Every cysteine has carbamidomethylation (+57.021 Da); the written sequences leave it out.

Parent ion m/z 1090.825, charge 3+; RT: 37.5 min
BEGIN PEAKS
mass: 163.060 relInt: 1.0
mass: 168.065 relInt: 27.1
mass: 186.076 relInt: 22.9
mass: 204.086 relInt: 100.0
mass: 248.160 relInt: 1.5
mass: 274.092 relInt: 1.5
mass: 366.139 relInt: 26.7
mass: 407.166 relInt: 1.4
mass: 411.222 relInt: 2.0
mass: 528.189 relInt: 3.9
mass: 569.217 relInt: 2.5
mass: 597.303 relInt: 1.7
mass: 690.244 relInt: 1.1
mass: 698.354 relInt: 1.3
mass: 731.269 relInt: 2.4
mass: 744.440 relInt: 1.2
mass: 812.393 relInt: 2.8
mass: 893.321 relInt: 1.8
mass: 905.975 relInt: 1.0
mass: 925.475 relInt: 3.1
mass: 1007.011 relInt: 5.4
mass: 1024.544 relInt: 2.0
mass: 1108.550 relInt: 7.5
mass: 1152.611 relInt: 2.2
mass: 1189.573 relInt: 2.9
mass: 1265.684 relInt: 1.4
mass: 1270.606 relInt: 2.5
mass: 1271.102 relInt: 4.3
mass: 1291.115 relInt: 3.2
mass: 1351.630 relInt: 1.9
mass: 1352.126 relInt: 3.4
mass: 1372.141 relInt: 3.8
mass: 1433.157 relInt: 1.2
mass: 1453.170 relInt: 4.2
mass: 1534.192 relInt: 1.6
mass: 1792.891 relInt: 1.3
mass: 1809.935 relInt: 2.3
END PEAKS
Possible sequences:
#1 LN[Glycan:HexNAc4Hex4]DTTLQVLNTWYTK (prob. 90%)
Theoretical neutral mass: 3269.4597 Da | Share of listed intensity explained: 89% | Backbone bonds with an ion: 9 of 14 | Neutral mass: 3269.453 Da
Fragment assignments: [(168.07, "oxonium HexNAc-2H2O"), (186.08, "oxonium HexNAc-H2O"), (204.09, "oxonium HexNAc"), (248.16, "y2"), (366.14, "oxonium HexHexNAc"), (411.22, "y3"), (528.19, "oxonium Hex2HexNAc"), (597.30, "y4"), (698.35, "y5"), (812.39, "y6"), (925.48, "y7"), (1007.01, "Y1++"), (1024.54, "y8"), (1108.55, "Y2++"), (1152.61, "y9"), (1189.57, "Y3++"), (1265.68, "y10"), (1270.61, "Y4++"), (1271.10, "Y4++ 13C"), (1351.63, "Y5++"), (1352.13, "Y5++ 13C"), (1809.94, "Y0")]

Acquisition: Cleaved with trypsin. The technique used to fragment the peptides was HCD.